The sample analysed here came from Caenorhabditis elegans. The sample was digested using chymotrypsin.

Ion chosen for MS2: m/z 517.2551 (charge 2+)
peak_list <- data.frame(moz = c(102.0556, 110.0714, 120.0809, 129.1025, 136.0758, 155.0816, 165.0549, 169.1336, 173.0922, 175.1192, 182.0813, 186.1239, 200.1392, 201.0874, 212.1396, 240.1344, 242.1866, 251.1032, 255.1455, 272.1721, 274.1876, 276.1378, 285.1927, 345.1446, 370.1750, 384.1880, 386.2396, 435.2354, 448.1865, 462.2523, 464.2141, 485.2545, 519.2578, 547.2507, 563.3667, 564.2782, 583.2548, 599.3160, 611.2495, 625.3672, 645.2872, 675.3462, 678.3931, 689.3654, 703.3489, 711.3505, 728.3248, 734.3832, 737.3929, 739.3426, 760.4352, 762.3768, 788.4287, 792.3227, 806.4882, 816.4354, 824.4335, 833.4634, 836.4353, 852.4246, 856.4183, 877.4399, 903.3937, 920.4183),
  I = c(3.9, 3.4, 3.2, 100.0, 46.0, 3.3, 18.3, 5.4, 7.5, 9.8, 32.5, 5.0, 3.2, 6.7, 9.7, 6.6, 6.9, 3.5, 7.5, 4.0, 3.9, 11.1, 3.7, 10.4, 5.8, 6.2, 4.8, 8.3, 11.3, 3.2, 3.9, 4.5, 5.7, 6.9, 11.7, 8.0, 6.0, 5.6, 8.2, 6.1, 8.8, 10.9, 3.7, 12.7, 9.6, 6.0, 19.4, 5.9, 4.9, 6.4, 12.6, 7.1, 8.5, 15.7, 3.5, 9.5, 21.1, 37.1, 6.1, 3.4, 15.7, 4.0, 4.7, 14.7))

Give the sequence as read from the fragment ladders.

The precursor ion (m/z 517.2551, charge 2+) has a neutral mass of 1032.496 Da.

Reading from the C-terminal end, the y series starts at water plus a proton (19.018):
y1 182.0813: +163.0635 = Y
y2 345.1446: +163.0633 = Y
y? 645.2872: +300.1426 = residues left unassigned
y? 792.3227: +147.0355 = M(+15.99)
y? 920.4183: +128.0956 = K
Between the last y ion and the whole peptide (MH+): 113.08 = L/I

The b series is read from the N-terminus and starts from a proton (1.007):
b2 242.1866: +241.1793 = maybe K + L/I; order not shown
b? 689.3654: +447.1788 = residues left unassigned
b? 852.4246: +163.0592 = Y
What is left from the last b ion to MH+ less water: 163.07 = Y

That gives LKM[Oxidation]{300.1426}YY; these steps do not settle the rest. L is written for L/I.

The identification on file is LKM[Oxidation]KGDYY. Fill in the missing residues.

KGD weighs 300.143, for the gap of 300.1426.
Total: 1032.495 Da calculated, 1032.496 Da from the precursor.

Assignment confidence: 99%
Fragment matches:
* 136.0758 = Y immonium
* 182.0813 = y1
* 242.1866 = b2
* 345.1446 = y2
* 448.1865 = int M[Oxidation]KGD
* 464.2141 = int KGDY
* 485.2545 = prec-64^2
* 625.3672 = b6-64
* 645.2872 = y5
* 689.3654 = b6
* 728.3248 = y6-64
* 788.4287 = b7-64
* 792.3227 = y6
* 824.4335 = a7
* 852.4246 = b7
* 856.4183 = y7-64
* 903.3937 = y7-17
* 920.4183 = y7